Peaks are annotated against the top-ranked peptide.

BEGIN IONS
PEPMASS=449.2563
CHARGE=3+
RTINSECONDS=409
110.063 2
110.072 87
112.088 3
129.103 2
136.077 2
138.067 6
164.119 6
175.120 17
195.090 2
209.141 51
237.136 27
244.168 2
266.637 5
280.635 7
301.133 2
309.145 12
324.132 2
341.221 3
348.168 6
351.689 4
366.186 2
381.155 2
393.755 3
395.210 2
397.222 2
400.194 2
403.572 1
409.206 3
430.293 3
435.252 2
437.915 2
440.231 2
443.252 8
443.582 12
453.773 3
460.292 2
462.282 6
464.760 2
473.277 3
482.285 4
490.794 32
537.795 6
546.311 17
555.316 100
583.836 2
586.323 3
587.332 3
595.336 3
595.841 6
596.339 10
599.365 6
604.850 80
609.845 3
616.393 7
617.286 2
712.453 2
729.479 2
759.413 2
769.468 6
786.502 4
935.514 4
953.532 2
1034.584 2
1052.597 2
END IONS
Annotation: 110.072 is imm H | 112.088 is imm R-NH3 | 175.120 is y1 | 195.090 is int. GH | 209.141 is a2 | 237.136 is b2 | 280.635 is b5 2+ | 309.145 is b6 2+ | 324.132 is int. EGH | 348.168 is b3-H2O | 381.155 is int. EGHG | 393.755 is y7 2+ | 400.194 is b8-H2O 2+ | 403.572 is y11 3+ | 409.206 is b8 2+ | 430.293 is y3 | 443.252 is p-H2O 3+ | 443.582 is p-NH3 3+ | 453.773 is y8-NH3 2+ | 462.282 is y8 2+ | 482.285 is y9-NH3 2+ | 490.794 is y9 2+ | 546.311 is y10-H2O 2+ | 555.316 is y10 2+ | 586.323 is b11 2+ | 595.841 is y11-H2O 2+ | 596.339 is y11-NH3 2+ | 599.365 is y5-NH3 | 604.850 is y11 2+ | 616.393 is y5 | 617.286 is b6 | 712.453 is y6-NH3 | 729.479 is y6 | 769.468 is y7-NH3 | 786.502 is y7
First choice: HVEGHGLSVVRR, probability 99%
PTMs: none
Elemental formula: C57H96N22O16
Intensity explained: 87%
Bond coverage: 10 of 11
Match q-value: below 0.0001
From protein: Methionine aminopeptidase (map, A0A4V0YR36)
Residues the ladder does not order: V10-R11

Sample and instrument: Sample details: material: cells; genotype: wild type; treatment: electron donor: ethanol; dose: 20 mM; medium: sulfate basal medium with cobalt and vitamin B12; time: mid-exponential phase. Digestion was done with trypsin. Setup: Orbitrap Exploris 480, HCD.